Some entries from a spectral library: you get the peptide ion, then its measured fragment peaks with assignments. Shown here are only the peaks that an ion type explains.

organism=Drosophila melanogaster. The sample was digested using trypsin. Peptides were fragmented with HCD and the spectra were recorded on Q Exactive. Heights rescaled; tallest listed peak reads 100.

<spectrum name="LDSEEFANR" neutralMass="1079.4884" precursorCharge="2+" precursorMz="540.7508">
<data>
  <peak peak_mz="102.0553" i="22.6" ion="imm(E)"/>
  <peak peak_mz="120.0808" i="63.5" ion="imm(F)"/>
  <peak peak_mz="158.0922" i="15.8" ion="y1-NH3"/>
  <peak peak_mz="175.1188" i="65.9" ion="y1"/>
  <peak peak_mz="186.0873" i="8.7" ion="internal-AN"/>
  <peak peak_mz="189.0866" i="19.5" ion="internal-SE-CO"/>
  <peak peak_mz="199.0710" i="14.1" ion="internal-SE-H2O"/>
  <peak peak_mz="201.1231" i="58.2" ion="a2"/>
  <peak peak_mz="217.0810" i="20.8" ion="internal-SE"/>
  <peak peak_mz="229.1175" i="53.4" ion="b2"/>
  <peak peak_mz="272.1344" i="11.9" ion="y2-NH3"/>
  <peak peak_mz="289.1608" i="12.4" ion="y2"/>
  <peak peak_mz="298.1387" i="10.7" ion="b3-H2O"/>
  <peak peak_mz="343.1688" i="8.2" ion="y3-NH3"/>
  <peak peak_mz="346.1225" i="11.4" ion="internal-SEE"/>
  <peak peak_mz="360.1989" i="31.0" ion="y3"/>
  <peak peak_mz="507.2666" i="62.0" ion="y4"/>
  <peak peak_mz="618.2967" i="9.6" ion="y5-H2O"/>
  <peak peak_mz="636.3087" i="67.0" ion="y5"/>
  <peak peak_mz="765.3497" i="24.6" ion="y6"/>
  <peak peak_mz="852.3829" i="100.0" ion="y7"/>
  <peak peak_mz="949.3976" i="13.8" ion="y8-H2O"/>
  <peak peak_mz="950.3838" i="8.2" ion="y8-NH3"/>
  <peak peak_mz="967.4091" i="56.4" ion="y8"/>
</data>
</spectrum>
Match confidence: 99%

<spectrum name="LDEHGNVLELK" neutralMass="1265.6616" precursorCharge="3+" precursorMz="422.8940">
<data>
  <peak peak_mz="102.0552" i="20.2" ion="imm(E)"/>
  <peak peak_mz="110.0714" i="100.0" ion="imm(H)"/>
  <peak peak_mz="129.1022" i="93.5" ion="y1-H2O"/>
  <peak peak_mz="130.0862" i="56.6" ion="y1-NH3"/>
  <peak peak_mz="147.1125" i="90.3" ion="y1"/>
  <peak peak_mz="201.1233" i="16.6" ion="a2"/>
  <peak peak_mz="229.1165" i="7.2" ion="b2"/>
  <peak peak_mz="260.1964" i="34.2" ion="y2"/>
  <peak peak_mz="371.2288" i="12.2" ion="y3-H2O"/>
  <peak peak_mz="455.2627" i="10.1" ion="y8^2+"/>
  <peak peak_mz="765.3452" i="6.9" ion="b7"/>
  <peak peak_mz="772.4545" i="9.9" ion="y7"/>
</data>
</spectrum>
Match confidence: 99%

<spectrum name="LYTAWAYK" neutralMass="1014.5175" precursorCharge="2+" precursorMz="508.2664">
<data>
  <peak peak_mz="129.1021" i="27.6" ion="y1-H2O"/>
  <peak peak_mz="130.0862" i="11.5" ion="y1-NH3"/>
  <peak peak_mz="136.0755" i="100.0" ion="imm(Y)"/>
  <peak peak_mz="147.1125" i="20.5" ion="y1"/>
  <peak peak_mz="159.0911" i="17.1" ion="imm(W)"/>
  <peak peak_mz="249.1592" i="44.9" ion="a2"/>
  <peak peak_mz="277.1546" i="11.3" ion="b2"/>
  <peak peak_mz="310.1752" i="16.8" ion="y2"/>
  <peak peak_mz="378.2020" i="8.5" ion="b3"/>
  <peak peak_mz="381.2123" i="12.3" ion="y3"/>
  <peak peak_mz="430.2083" i="10.8" ion="internal-TAWA"/>
  <peak peak_mz="567.2908" i="8.9" ion="y4"/>
  <peak peak_mz="638.3268" i="6.0" ion="y5"/>
  <peak peak_mz="739.3757" i="18.9" ion="y6"/>
</data>
</spectrum>
Match confidence: 99%

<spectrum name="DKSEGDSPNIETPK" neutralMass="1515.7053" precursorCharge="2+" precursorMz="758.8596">
<data>
  <peak peak_mz="102.0554" i="4.4" ion="imm(E)"/>
  <peak peak_mz="129.1024" i="100.0" ion="y1-H2O"/>
  <peak peak_mz="130.0867" i="6.1" ion="y1-NH3"/>
  <peak peak_mz="147.1128" i="17.8" ion="y1"/>
  <peak peak_mz="171.1128" i="5.1" ion="internal-TP-CO"/>
  <peak peak_mz="184.1080" i="10.7" ion="internal-PN-CO"/>
  <peak peak_mz="199.1078" i="4.1" ion="internal-TP"/>
  <peak peak_mz="212.1028" i="8.7" ion="internal-PN"/>
  <peak peak_mz="217.0813" i="4.9" ion="internal-SE"/>
  <peak peak_mz="226.1187" i="55.8" ion="b2-H2O"/>
  <peak peak_mz="226.1533" i="15.0" ion="y2-H2O"/>
  <peak peak_mz="227.1033" i="5.6" ion="b2-NH3"/>
  <peak peak_mz="244.1289" i="37.4" ion="b2"/>
  <peak peak_mz="244.1653" i="72.3" ion="y2"/>
  <peak peak_mz="313.1504" i="14.2" ion="b3-H2O"/>
  <peak peak_mz="325.1870" i="5.6" ion="internal-PNI"/>
  <peak peak_mz="331.1616" i="15.6" ion="b3"/>
  <peak peak_mz="345.2132" i="26.4" ion="y3"/>
  <peak peak_mz="442.1949" i="4.8" ion="b4-H2O"/>
  <peak peak_mz="454.2291" i="5.1" ion="internal-PNIE"/>
  <peak peak_mz="456.2479" i="6.0" ion="y4-H2O"/>
  <peak peak_mz="460.2030" i="9.3" ion="b4"/>
  <peak peak_mz="474.2547" i="12.2" ion="y4"/>
  <peak peak_mz="517.2233" i="4.3" ion="b5"/>
  <peak peak_mz="555.2804" i="5.8" ion="internal-PNIET"/>
  <peak peak_mz="614.2401" i="4.0" ion="b6-H2O"/>
  <peak peak_mz="632.2469" i="8.5" ion="b6"/>
  <peak peak_mz="719.2867" i="6.0" ion="b7"/>
  <peak peak_mz="749.8553" i="9.2" ion="precursor-H2O^2+"/>
  <peak peak_mz="798.4380" i="21.2" ion="y7"/>
  <peak peak_mz="867.4506" i="3.6" ion="y8-H2O"/>
  <peak peak_mz="885.4681" i="24.9" ion="y8"/>
  <peak peak_mz="930.3746" i="7.5" ion="b9"/>
  <peak peak_mz="1000.4905" i="6.2" ion="y9"/>
  <peak peak_mz="1057.5189" i="30.3" ion="y10"/>
  <peak peak_mz="1168.5482" i="5.5" ion="y11-H2O"/>
  <peak peak_mz="1172.4982" i="4.4" ion="b11"/>
  <peak peak_mz="1186.5576" i="17.0" ion="y11"/>
  <peak peak_mz="1273.5876" i="41.0" ion="y12"/>
</data>
</spectrum>
Match confidence: 99%